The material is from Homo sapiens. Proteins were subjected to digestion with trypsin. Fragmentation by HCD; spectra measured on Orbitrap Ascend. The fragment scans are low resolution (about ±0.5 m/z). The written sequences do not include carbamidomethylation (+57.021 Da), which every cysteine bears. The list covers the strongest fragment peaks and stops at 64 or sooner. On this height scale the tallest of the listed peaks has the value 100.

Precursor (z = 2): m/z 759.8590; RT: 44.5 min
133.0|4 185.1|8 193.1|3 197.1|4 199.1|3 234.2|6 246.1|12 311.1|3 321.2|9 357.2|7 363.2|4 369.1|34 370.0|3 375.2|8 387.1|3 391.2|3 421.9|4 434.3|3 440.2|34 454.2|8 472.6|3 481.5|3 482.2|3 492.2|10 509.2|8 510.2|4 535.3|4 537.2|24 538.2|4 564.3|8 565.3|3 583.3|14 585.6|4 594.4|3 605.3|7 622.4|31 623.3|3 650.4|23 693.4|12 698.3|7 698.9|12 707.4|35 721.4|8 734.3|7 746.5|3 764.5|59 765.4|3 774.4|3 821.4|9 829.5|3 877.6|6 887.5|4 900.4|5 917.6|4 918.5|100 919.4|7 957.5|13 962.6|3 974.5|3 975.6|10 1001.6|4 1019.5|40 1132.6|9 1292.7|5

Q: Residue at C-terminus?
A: It is arginine (R).

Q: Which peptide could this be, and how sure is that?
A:
1. EPCITPSGITYDR(+10.01) - 99%

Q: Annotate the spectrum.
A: y1 (185.1), a2 (199.1), b3-H2O (369.1), b3-H2O+i (370.0), b3 (387.1), b4-H2O (482.2), y4 (564.3), y4+i (565.3), b5-H2O (583.3), b6 (698.3), y6 (734.3), y7 (821.4), y8-H2O (900.4), y8 (918.5), y8+i (919.4), y9-H2O (1001.6), y9 (1019.5), y10 (1132.6), y11 (1292.7)

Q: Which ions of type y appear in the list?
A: y1, y4, y6, y7, y8, y9, y10 and y11.

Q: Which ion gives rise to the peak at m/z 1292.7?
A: The signal at m/z 1292.7 is annotated y11: the last 11 residues (CITPSGITYDR), charge 1+.

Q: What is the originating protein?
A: E3 ubiquitin-protein ligase CHIP (STUB1, Q9UNE7), residues 242 to 254.